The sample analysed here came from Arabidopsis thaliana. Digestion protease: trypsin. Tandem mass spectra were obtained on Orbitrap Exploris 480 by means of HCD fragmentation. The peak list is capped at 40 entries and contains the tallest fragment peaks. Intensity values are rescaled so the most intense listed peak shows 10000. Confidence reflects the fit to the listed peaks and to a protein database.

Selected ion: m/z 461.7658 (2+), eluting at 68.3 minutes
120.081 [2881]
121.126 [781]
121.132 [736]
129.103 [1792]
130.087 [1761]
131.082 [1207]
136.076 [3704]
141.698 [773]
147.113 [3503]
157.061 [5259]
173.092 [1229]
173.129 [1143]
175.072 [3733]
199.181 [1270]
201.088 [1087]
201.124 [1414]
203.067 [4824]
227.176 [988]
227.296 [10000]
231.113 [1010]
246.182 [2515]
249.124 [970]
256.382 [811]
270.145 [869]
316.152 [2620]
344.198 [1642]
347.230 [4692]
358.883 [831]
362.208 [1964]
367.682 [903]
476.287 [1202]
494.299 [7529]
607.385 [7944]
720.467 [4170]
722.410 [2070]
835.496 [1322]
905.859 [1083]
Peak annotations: y5 = 607.385, y4 = 494.299, b2 = 203.067, y3 = 347.230, y6 = 720.467, a2 = 175.072, y1 = 147.113, Imm-F = 120.081, b3 = 316.152, y2 = 246.182, int(IFT) = 362.208, y1-H2O = 129.103, y1-NH3 = 130.087, int(IFT-H2O) = 344.198, int(TV) = 201.124, y7 = 835.496, int(II-CO) = 199.181, y4-H2O = 476.287, int(TV-CO) = 173.129, int(FT-H2O) = 231.113, int(II) = 227.176, int(FT) = 249.124
Interpretation: SDIIFTVK [confident, 99%]
Modified residues: none; Error: -0.1 ppm; Bonds covered: 7 of 7; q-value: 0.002; Precursor neutral mass: 921.517 Da; Order not fixed by the main ion series: none